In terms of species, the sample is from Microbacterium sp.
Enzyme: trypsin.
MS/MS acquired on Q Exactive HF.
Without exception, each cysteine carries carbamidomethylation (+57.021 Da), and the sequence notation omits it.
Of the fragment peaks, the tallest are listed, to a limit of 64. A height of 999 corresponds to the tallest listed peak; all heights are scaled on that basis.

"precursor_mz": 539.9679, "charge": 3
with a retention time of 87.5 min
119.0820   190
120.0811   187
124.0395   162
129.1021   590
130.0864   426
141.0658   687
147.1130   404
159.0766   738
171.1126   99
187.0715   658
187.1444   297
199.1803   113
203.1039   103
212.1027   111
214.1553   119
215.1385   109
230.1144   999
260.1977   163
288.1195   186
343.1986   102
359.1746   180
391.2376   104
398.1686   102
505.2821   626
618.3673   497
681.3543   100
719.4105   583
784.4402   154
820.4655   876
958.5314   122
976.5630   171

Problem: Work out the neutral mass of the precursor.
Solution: 1616.882 Da, i.e. (m/z − 1.00728) × 3.

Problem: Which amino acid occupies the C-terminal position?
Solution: That is lysine (K).

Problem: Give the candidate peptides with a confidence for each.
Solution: GETQILGVTTLNMLK (99%)

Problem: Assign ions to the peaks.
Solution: y(1) +K at 147.11 | y(2) +L at 260.20 | y(3) +M at 391.24 | y(4) +N at 505.28 | y(5) +L at 618.37 | y(6) +T at 719.41 | y(7) +T at 820.47 | y(9) +GV at 976.56 | b(2) +GE at 187.07 | b(3) +T at 288.12 | y(1)-H2O at 129.10 | y(1)-NH3 at 130.09 | y(9)-H2O at 958.53 | b(4)-H2O at 398.17 | b(7)-H2O at 681.35 | a(2) at 159.08 | internal-LG at 171.11 | internal-TL-CO at 187.14 | internal-TT at 203.10 | internal-TQ-H2O at 212.10 | internal-TL at 215.14 | internal-TQ at 230.11 | internal-TQI at 343.20 | internal-LNM at 359.17